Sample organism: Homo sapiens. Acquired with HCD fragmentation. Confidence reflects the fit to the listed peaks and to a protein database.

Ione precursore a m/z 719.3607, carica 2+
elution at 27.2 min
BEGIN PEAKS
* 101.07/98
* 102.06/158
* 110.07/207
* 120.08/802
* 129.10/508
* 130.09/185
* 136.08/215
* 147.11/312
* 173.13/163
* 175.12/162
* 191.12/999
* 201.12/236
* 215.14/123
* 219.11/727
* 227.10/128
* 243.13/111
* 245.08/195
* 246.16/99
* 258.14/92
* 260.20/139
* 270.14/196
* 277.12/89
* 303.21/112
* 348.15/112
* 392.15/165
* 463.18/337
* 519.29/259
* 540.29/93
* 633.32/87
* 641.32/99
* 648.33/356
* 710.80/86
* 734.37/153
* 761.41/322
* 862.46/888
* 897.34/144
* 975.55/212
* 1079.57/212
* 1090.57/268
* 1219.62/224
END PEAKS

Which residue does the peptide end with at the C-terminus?
K (lysine).

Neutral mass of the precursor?
A neutral mass of 1436.707 Da follows from (m/z − 1.00728) × 2.

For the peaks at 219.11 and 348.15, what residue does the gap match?
Taking the difference yields 129.04, in agreement with glutamate (E), residue mass 129.04.

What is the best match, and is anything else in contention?
AFEDITLESERK 0.90

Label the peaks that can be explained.
* 147.11 = y1
* 303.21 = y2
* 519.29 = y4
* 648.33 = y5
* 761.41 = y6
* 862.46 = y7
* 975.55 = y8
* 1090.57 = y9
* 1219.62 = y10
* 219.11 = b2
* 348.15 = b3
* 463.18 = b4
* 129.10 = y1-18
* 130.09 = y1-17
* 191.12 = a2
* 215.14 = int(IT)
* 243.13 = int(LE)
* 245.08 = int(ED)
* 277.12 = int(FE)
* 392.15 = int(FED)
* 102.06 = immonium E
* 120.08 = immonium F

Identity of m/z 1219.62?
m/z: 1219.62 | Ion: y10 | Description: the last 10 residues (EDITLESERK), charge 1+

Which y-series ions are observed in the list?
y1, y2, y4, y5, y6, y7, y8, y9 and y10.

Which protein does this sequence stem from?
Pre-mRNA-processing factor 40 homolog A (PRPF40A, O75400), residues 779 to 790.